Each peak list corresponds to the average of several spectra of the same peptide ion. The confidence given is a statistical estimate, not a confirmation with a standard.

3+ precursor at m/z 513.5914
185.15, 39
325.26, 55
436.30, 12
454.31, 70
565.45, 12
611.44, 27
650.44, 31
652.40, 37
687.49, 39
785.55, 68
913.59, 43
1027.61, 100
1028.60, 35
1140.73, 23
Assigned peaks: {"687.49": "y5", "913.59": "y7", "1027.61": "y8", "1028.60": "y8 isotope", "1140.73": "y9"}
Peptide: DGEPLNEPLYVHR
Reliability: 0.90
Mods: none | Elemental formula: C68H103N19O22 | Calculated mass: 1537.7525 Da | Share of listed intensity explained: 41% | Cleavages seen: 4 of 12 | Residues whose order the peaks leave open: D1-P4, E7-P8, L9-R13

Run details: Sample from Zea mays. MS2 fragmentation method: HCD. Expect fragment mass errors of up to 0.5 m/z.